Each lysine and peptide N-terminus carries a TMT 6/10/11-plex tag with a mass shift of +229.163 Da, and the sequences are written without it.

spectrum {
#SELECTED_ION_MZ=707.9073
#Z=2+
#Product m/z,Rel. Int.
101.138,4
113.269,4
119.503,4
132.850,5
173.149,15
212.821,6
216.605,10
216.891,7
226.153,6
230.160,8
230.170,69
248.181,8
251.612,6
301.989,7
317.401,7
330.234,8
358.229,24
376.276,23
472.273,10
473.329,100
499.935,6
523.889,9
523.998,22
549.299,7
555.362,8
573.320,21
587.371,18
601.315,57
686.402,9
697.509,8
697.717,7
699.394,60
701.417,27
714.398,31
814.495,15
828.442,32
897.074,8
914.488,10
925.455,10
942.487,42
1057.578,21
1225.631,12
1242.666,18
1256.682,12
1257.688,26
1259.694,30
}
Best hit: QNEINNPK - 0.99
Monoisotopic mass: 1413.7982 Da; Observed mass: 1413.800 Da; Order taken from the database: none
Peak assignments: y1 at 376.276, y2 at 473.329, y3 at 587.371, y4 at 701.417, y5 at 814.495, y7 at 1057.578, b1 at 358.229, b2 at 472.273, b3 at 601.315, b4 at 714.398, b5 at 828.442, b6 at 942.487, b6-17 at 925.455, a1 at 330.234, a3 at 573.320, a4 at 686.402, a6 at 914.488, p-17(2+) at 699.394, cleaved tag at 230.170

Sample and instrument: The material is from Canis lupus familiaris. Experimental condition: strain: MDCK-II. Enzyme: trypsin. Instrument: Orbitrap Fusion Lumos.